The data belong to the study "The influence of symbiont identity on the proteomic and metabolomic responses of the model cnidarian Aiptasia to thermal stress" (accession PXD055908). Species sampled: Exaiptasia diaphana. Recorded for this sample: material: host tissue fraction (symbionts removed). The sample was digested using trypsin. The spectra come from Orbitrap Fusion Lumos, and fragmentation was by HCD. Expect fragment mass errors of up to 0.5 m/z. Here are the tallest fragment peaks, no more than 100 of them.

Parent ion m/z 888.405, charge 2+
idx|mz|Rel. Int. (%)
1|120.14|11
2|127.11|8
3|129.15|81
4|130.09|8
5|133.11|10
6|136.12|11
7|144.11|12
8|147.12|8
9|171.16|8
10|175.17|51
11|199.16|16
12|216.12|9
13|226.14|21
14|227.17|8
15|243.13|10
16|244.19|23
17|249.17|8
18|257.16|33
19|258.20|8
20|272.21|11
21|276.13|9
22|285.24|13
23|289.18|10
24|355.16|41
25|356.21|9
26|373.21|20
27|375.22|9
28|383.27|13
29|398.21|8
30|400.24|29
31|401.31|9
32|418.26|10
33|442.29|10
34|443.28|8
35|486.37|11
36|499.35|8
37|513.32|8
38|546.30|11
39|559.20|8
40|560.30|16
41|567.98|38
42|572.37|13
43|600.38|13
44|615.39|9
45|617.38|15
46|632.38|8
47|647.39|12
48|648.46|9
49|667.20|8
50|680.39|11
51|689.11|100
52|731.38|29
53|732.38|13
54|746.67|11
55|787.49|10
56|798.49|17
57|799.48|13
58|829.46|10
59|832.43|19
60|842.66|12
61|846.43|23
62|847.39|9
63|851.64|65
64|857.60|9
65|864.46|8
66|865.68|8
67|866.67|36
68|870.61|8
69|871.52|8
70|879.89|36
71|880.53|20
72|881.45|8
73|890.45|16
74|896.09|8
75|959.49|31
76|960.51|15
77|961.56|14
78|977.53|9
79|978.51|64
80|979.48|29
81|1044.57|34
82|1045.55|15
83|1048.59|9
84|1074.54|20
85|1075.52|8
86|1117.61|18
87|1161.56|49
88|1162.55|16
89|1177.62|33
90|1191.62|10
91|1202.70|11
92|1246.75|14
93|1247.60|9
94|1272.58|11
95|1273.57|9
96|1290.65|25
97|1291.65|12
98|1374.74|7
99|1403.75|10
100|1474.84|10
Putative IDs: {"(cam)-VSELESDLDNAQQDR": "70%"}
Peak identities: 129.15 = a1; 175.17 = y1; 1161.56 = y10; 355.16 = b3-H2O; 879.89 = parent-H2O++; 959.49 = y8; 731.38 = y6; 400.24 = y3-H2O; 1290.65 = y11; 846.43 = y7; 244.19 = b2; 226.14 = b2-H2O; 1074.54 = y9; 373.21 = b3; 1162.55 = y10 iso1; 617.38 = y5; 960.51 = y8 iso1; 732.38 = y6 iso1; 1291.65 = y11 iso1; 486.37 = b4; 272.21 = y2-H2O; 1272.58 = y11-H2O; 546.30 = y4; 418.26 = y3; 1403.75 = y12; 847.39 = y7 iso1; 401.31 = y3-H2O iso1; 216.12 = a2; 356.21 = b3-H2O iso1; 615.39 = b5; 1075.52 = y9 iso1